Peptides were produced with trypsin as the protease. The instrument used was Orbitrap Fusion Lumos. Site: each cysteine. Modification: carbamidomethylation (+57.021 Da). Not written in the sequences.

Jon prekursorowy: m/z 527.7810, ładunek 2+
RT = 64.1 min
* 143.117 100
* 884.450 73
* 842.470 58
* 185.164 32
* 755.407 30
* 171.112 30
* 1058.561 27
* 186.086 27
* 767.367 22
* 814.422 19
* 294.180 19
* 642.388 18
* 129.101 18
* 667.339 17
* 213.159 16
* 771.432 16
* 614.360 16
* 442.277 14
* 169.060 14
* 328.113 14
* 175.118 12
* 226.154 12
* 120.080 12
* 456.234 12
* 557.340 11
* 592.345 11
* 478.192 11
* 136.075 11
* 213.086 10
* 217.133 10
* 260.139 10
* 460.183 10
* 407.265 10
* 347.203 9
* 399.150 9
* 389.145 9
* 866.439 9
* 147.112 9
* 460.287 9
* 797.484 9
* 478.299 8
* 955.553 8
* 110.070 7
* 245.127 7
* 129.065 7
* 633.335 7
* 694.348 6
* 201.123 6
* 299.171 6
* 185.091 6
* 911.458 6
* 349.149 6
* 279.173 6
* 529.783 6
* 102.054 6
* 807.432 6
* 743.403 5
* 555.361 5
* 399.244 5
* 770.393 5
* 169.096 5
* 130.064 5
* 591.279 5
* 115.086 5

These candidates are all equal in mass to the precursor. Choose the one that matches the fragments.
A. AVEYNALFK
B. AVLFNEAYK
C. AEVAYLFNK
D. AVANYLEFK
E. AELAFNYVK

It is A, AVEYNALFK.

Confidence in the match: confident, 99%
Peak identities: 147.11 -> y_1; 294.18 -> y_2; 407.27 -> y_3; 478.30 -> y_4; 592.35 -> y_5; 755.41 -> y_6; 884.45 -> y_7; 171.11 -> b_2; 129.10 -> y_1-H2O; 866.44 -> y_7-H2O; 143.12 -> a_2; 299.17 -> int(NAL); 349.15 -> int(YNA); 478.19 -> int(EYNA); 102.05 -> imm E; 120.08 -> imm F; 136.08 -> imm Y
Probably co-isolated: VLAESLGPLR, 2+, precursor 527.81. Ions: 175.12 -> y_1; 213.16 -> b_2; 442.28 -> y_4; 555.36 -> y_5; 642.39 -> y_6; 771.43 -> y_7; 842.47 -> y_8; 955.55 -> y_9